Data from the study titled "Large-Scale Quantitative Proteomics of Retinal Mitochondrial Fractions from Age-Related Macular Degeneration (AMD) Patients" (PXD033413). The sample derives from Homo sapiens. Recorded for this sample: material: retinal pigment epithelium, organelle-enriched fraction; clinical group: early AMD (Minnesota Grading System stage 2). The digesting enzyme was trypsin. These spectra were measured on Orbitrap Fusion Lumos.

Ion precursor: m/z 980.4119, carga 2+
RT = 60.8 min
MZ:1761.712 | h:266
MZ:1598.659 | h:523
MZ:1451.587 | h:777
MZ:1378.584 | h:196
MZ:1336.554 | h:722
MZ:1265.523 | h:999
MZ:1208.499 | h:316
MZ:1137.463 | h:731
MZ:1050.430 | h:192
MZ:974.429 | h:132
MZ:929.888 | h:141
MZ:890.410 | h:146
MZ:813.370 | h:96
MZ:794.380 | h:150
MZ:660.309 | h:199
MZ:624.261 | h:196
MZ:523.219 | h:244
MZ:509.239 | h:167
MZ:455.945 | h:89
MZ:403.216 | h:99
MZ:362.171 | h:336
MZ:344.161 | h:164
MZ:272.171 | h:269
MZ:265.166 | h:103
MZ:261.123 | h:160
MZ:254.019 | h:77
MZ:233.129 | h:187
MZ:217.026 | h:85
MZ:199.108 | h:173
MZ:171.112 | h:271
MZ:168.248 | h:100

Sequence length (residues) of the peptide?
A total of 17 residues.

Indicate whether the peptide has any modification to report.
Yes, it has carbamidomethylation on C10.

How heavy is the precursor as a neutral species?
Take the m/z, subtract 1.00728, multiply what remains by 2, and you get 1958.809 Da.

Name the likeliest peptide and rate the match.
TPYFDAGASC[Carbamidomethyl]TEQEMPR
Estimated probability: 0.99

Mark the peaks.
mz,ion
171.112,a2
199.108,b2
233.129,int. PY-CO
261.123,int. PY
272.171,y2
344.161,b3-H2O
362.171,b3
403.216,y3
509.239,b4
523.219,int. PYFD
624.261,b5
660.309,y5
890.410,y7
929.888,y16++
1050.430,y8
1137.463,y9
1208.499,y10
1265.523,y11
1336.554,y12
1451.587,y13
1598.659,y14
1761.712,y15

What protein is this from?
Nectin-2 (NECTIN2, Q92692), residues 437 to 453.

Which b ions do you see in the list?
b2, b3, b4 and b5.

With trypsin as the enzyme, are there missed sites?
Missed sites: 0.

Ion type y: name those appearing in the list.
y2, y3, y5, y7, y8, y9, y10, y11, y12, y13, y14, y15 and y16.